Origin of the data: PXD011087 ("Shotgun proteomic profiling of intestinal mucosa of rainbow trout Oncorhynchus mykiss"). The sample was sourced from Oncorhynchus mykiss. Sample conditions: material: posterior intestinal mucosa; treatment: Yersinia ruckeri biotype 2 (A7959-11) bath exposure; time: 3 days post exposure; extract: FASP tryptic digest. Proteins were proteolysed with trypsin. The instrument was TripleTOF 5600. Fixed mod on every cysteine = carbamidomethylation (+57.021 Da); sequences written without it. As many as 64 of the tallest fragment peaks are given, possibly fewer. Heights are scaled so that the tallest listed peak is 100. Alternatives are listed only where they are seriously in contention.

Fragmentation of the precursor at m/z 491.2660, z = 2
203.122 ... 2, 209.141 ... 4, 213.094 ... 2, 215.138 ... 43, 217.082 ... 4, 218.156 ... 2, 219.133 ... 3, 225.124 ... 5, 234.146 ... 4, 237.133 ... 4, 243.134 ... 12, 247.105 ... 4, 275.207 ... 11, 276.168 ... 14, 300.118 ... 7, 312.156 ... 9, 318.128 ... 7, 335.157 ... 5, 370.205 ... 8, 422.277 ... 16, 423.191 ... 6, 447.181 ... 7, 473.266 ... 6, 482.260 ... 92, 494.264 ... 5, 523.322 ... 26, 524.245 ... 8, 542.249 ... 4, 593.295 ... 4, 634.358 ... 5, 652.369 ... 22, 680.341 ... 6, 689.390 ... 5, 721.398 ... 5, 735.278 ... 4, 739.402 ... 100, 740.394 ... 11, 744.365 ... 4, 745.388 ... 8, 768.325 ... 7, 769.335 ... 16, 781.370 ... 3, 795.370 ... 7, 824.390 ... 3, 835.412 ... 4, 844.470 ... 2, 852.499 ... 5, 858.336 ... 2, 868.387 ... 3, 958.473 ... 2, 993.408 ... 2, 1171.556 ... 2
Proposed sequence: ELSETFKK (99%)
PTMs: none
Chemical formula: C44H72N10O15
Monoisotopic mass: 980.5179 Da
Precursor error: -0.4 ppm
Cleavages seen: 7 of 7
Order not shown by the fragments: none
Assignments: 275.207 = y2 | 422.277 = y3 | 523.322 = y4 | 652.369 = y5 | 739.402 = y6 | 370.205 = y6++ | 852.499 = y7 | 243.134 = b2 | 835.412 = b7 | 634.358 = y5-H2O | 721.398 = y6-H2O | 225.124 = b2-H2O | 312.156 = b3-H2O | 542.249 = b5-H2O | 215.138 = a2 | 482.260 = p-H2O++ | 217.082 = int(SE) | 300.118 = int(SET-H2O) | 318.128 = int(SET)